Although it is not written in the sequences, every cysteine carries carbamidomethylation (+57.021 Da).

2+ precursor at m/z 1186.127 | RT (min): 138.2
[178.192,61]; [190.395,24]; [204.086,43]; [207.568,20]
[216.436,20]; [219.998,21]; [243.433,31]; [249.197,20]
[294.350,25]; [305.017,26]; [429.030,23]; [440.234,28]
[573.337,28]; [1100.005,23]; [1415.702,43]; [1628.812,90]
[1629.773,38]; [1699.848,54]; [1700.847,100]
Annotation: 440.23 -> y4, 1415.70 -> y13, 1628.81 -> y16, 1699.85 -> y17, 573.34 -> b6, 1700.85 -> y17 isotope
First choice: FGLALAVAGGVVNSALYNVDAGHR
Assignment confidence: uncertain

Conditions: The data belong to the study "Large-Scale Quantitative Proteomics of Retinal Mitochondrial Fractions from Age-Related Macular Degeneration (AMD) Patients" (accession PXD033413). The specimen is from Homo sapiens. Experimental condition: material: retinal pigment epithelium, organelle-enriched fraction; clinical group: early AMD (Minnesota Grading System stage 2). The digestion used trypsin. The instrument used was Orbitrap Fusion Lumos.